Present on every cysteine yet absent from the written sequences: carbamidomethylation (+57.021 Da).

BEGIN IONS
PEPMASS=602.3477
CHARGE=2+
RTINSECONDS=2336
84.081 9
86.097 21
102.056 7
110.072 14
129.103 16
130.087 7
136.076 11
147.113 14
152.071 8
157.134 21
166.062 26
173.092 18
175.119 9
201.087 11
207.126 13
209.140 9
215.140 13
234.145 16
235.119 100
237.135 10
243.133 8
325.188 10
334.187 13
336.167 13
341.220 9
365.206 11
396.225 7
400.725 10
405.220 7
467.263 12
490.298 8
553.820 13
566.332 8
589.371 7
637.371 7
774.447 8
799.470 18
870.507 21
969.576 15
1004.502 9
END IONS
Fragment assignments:
84.08: imm K-NH3
110.07: imm H
129.10: y1-H2O
130.09: y1-NH3
147.11: y1
207.13: a2
209.14: int. HV-CO
234.15: y2
235.12: b2
237.14: int. HV
325.19: int. PVQ
334.19: b3
365.21: b7^2+
396.23: int. APVQ
400.73: b8^2+
405.22: b4
467.26: int. PVQAA
553.82: y11^2+
566.33: int. PVQAAV
799.47: y8
870.51: y9
969.58: y10
Putative peptide: PHVAPVQAAVSK
Probability: 99%
Error: +3.1 ppm
Share of listed intensity explained: 62%
Backbone bonds with an ion: 8 of 11
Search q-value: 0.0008
Protein match: Disease resistance R13L4/SHOC-2-like LRR domain-containing protein (CELE_F56A8.3, Q95ZS5)
Location: 321-332
Precursor neutral mass: 1202.681 Da
Residues whose order the peaks leave open: P5-Q7, A9-V10

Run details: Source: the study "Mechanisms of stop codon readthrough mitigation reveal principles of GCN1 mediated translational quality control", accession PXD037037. Organisms in this study: Caenorhabditis elegans and Homo sapiens. Enzyme used for proteolysis: trypsin. MS2 spectra: HCD, acquired on Q Exactive HF.